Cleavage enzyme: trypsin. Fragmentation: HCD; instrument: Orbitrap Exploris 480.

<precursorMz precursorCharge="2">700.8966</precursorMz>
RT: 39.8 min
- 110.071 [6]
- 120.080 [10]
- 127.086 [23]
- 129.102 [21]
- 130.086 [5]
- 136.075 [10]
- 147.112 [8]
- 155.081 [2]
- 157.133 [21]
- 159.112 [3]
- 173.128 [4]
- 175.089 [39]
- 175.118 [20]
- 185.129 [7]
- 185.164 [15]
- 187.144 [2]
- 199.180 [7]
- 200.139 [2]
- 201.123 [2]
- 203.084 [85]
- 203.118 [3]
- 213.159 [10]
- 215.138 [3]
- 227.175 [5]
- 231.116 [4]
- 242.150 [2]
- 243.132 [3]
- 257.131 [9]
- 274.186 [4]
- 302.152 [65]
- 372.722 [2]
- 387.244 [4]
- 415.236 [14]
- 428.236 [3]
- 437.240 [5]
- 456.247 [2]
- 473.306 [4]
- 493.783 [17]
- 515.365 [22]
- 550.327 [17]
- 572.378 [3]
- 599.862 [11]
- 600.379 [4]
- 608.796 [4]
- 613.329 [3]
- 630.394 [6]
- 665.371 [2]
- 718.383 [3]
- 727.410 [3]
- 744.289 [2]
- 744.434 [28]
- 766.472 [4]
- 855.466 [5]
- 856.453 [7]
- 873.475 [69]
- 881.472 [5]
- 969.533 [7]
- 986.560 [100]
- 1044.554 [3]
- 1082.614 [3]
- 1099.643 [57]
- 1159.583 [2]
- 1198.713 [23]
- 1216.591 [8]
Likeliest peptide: AMVILENDKLVR - almost certain, 99%
Modifications: none | Mass error: -5.0 ppm | Matched intensity: 78% | Cleavages seen: 9 of 11 | Specificity: one end was not made by the enzyme | Residues whose order the peaks leave open: A1-M2, K9-L10
Ion assignments: a2 (175.089) | y1 (175.118) | internal-VI-CO (185.164) | internal-IL-CO (199.180) | b2 (203.084) | internal-VI (213.159) | internal-LE-CO (215.138) | internal-IL (227.175) | internal-MV (231.116) | internal-LE (243.132) | y2 (274.186) | b3 (302.152) | y6^2 (372.722) | a4 (387.244) | b4 (415.236) | y7-H2O^2 (428.236) | y7^2 (437.240) | y8^2 (493.783) | y4 (515.365) | y9^2 (550.327) | y10^2 (599.862) | y5 (630.394) | y6-NH3 (727.410) | y6 (744.434) | y7-H2O (855.466) | y7-NH3 (856.453) | y7 (873.475) | y8-NH3 (969.533) | y8 (986.560) | y9-NH3 (1082.614) | y9 (1099.643) | y10 (1198.713)